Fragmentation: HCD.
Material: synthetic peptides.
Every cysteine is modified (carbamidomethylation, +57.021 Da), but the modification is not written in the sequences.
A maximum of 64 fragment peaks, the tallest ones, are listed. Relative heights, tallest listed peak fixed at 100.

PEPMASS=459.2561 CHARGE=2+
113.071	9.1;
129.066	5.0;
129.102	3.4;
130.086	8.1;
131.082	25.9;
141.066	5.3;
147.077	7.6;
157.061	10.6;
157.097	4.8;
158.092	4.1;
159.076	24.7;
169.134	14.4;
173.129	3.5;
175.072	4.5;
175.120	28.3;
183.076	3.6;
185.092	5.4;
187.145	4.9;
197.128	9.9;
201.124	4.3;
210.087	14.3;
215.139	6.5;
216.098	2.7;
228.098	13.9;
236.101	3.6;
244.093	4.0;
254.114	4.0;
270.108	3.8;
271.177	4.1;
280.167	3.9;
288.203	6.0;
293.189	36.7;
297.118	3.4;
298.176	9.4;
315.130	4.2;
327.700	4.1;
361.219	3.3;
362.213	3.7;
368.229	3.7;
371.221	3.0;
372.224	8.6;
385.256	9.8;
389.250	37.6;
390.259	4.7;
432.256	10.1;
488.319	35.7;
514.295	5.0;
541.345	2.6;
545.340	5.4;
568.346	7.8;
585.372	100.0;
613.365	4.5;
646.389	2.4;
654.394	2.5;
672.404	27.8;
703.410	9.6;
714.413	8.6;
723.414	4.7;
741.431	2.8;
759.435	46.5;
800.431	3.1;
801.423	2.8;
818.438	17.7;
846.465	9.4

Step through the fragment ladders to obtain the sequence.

The 2+ precursor at m/z 459.2561 corresponds to a neutral mass of 916.498 Da.

In the y series, reading runs from the C-terminus and begins at water plus a proton (19.018):
y1 175.120: +156.102 = R
y2 288.203: +113.083 = L/I
y3 389.250: +101.047 = T
y4 488.319: +99.069 = V
y5 585.372: +97.053 = P
y6 672.404: +87.032 = S
y7 759.435: +87.031 = S
y8 846.465: +87.030 = S
Mass difference, last y ion to MH+: 71.04 = A

The peptide ASSSPVTLR is the match, with a theoretical mass of 916.498 Da. Caveat: nothing in these steps tells L from I.

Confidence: 0.99
Identified fragments:
175.12,y1
288.20,y2
389.25,y3
488.32,y4
585.37,y5
293.19,y5++
672.40,y6
759.44,y7
846.47,y8
159.08,b2
158.09,y1-NH3
271.18,y2-NH3
372.22,y3-NH3
568.35,y5-NH3
654.39,y6-H2O
327.70,y6-H2O++
741.43,y7-H2O
371.22,y7-H2O++
141.07,b2-H2O
228.10,b3-H2O
315.13,b4-H2O
131.08,a2
147.08,int SS-CO
157.06,int SS-H2O
157.10,int SP-CO
169.13,int PV-CO
173.13,int VT-CO
175.07,int SS
185.09,int SP
187.15,int TL-CO
197.13,int PV
201.12,int VT
215.14,int TL
280.17,int PVT-H2O
298.18,int PVT